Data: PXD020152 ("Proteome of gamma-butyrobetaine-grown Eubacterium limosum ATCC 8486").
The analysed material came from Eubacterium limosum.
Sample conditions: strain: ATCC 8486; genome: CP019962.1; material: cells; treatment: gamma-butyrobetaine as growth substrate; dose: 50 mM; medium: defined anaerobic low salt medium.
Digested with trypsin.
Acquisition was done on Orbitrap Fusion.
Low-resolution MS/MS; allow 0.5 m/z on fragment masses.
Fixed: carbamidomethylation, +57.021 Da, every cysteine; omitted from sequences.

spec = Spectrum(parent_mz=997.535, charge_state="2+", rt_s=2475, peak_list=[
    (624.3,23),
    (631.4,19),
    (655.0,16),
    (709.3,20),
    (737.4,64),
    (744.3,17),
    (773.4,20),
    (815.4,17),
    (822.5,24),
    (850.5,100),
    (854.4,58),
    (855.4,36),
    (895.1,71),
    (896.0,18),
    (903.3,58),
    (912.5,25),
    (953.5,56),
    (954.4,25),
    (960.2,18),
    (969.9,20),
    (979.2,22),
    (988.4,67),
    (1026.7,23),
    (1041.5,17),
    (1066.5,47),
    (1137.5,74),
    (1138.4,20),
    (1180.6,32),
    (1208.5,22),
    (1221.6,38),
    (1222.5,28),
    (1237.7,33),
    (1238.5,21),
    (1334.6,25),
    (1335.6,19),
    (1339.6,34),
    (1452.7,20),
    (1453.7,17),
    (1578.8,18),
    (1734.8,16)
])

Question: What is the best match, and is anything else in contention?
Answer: EALDIIMAALVDADHGVIK
Estimated confidence: secure, 99%

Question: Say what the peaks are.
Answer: 854.4 [y8]; 855.4 [y8 13C]; 953.5 [y9]; 954.4 [y9 13C]; 988.4 [precursor-H2O(2+)]; 1041.5 [b10]; 1066.5 [y10]; 1137.5 [y11]; 1138.4 [y11 13C]; 1208.5 [y12]; 1237.7 [b12-H2O]; 1339.6 [y13]; 1452.7 [y14]; 1453.7 [y14 13C]; 1578.8 [b15]; 1734.8 [b17]

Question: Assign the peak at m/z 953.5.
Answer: m/z 953.5 is labelled y9, which refers to the last 9 residues (VDADHGVIK), charge 1+.

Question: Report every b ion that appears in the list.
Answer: b10, b15 and b17.

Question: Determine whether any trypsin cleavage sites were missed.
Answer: None.